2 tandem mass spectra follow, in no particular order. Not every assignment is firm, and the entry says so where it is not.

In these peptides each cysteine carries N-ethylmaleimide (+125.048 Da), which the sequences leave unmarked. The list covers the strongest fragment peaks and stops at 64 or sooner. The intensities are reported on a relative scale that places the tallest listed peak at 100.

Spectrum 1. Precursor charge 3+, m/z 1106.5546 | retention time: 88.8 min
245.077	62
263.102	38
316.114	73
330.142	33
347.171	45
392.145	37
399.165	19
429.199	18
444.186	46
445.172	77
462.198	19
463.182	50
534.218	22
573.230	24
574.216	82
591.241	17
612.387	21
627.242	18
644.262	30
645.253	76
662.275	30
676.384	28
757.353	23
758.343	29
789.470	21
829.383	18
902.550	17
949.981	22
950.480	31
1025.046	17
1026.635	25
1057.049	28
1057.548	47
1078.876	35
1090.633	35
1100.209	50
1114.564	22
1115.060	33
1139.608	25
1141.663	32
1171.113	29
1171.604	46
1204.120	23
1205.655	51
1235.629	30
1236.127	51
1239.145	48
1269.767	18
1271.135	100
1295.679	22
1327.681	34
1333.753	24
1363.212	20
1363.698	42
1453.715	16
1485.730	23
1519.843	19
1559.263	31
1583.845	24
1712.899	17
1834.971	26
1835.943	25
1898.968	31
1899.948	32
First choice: QAFDEAISELDSLGEESYKDSTLIM[+15.9949]QLLR, probability 90%
PTMs: oxidation on M25 | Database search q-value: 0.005
Fragment assignments:
mz,ion
574.216,b5-NH3+
445.172,b4-NH3+
645.253,b6-NH3+
316.114,int(DEA)
1205.655,y10+
463.182,int(AFDE)
444.186,b4-H2O+
347.171,b3+
392.145,int(FDE)
1090.633,y9+
330.142,b3-NH3+
1141.663,y10-CH4SO+
1898.968,y16+
950.480,y16++ isotope
644.262,b6-H2O+
662.275,b6+
758.343,b7-NH3+
676.384,y5+
1026.635,y9-CH4SO+
1583.845,y13+
1333.753,y11+
573.230,b5-H2O+
757.353,b7-H2O+
949.981,y16++
789.470,y6+
612.387,y5-CH4SO+
1519.843,y13-CH4SO+
462.198,b4+
429.199,int(DEAI)
591.241,b5+
902.550,y7+
1712.899,y14+

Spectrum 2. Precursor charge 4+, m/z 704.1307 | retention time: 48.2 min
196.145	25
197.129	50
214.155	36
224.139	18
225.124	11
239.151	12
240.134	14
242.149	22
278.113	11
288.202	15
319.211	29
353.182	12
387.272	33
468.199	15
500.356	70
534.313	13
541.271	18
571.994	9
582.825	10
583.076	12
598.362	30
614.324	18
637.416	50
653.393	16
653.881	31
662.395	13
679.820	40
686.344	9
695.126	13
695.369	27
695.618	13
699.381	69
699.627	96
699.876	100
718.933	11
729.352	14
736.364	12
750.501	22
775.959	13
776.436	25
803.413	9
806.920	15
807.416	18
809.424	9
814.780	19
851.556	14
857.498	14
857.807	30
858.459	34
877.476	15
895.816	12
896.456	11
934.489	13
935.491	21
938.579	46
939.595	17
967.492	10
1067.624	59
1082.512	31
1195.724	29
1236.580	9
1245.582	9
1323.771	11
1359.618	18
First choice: QLEDGRTLADYNIQKESTLHLVLR via the M+1 peak, probability 70%; alternatively QLEDGRTLADYDIQKESTLHLVLR, probability 20%
More than one sequence is compatible with the scan.
Fragment assignments for the leading candidate:
mz,ion
699.876,precursor-NH3++++ isotope
699.627,precursor-NH3++++
500.356,y4+
699.381,precursor-H2O++++
1067.624,y9+
637.416,y5+
938.579,y8+
679.820,b12-H2O++
214.155,a2+
387.272,y3+
1082.512,b10-NH3+
653.881,y11-NH3++
598.362,y10++
319.211,y5++
1195.724,y10+
776.436,y20+++
242.149,b2+
750.501,y6+
814.780,y21+++
541.271,b10-H2O++
224.139,b2-H2O+
1359.618,b12-NH3+
653.393,y11-H2O++
288.202,y2+
857.498,y14++
851.556,y7+
662.395,y11++
775.959,y13++
534.313,y9++
353.182,b3-H2O+
736.364,b13-H2O++
896.456,b8-NH3+
718.933,y12++
278.113,int(YN)
225.124,b2-NH3+
1323.771,y11+
967.492,b9-NH3+
1245.582,b11-NH3+
809.424,b21+++
571.994,y14+++

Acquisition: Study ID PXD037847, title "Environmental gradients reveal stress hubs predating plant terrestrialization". Sample details: organism: Mesotaenium endlicherianum; medium: Woods Hole medium; time: 23 days growth; setting: 22 °C, 70-80 µmol photons m-2 s-1. Enzyme: trypsin. For these measurements the instrument was Q Exactive HF and fragmentation was done by HCD.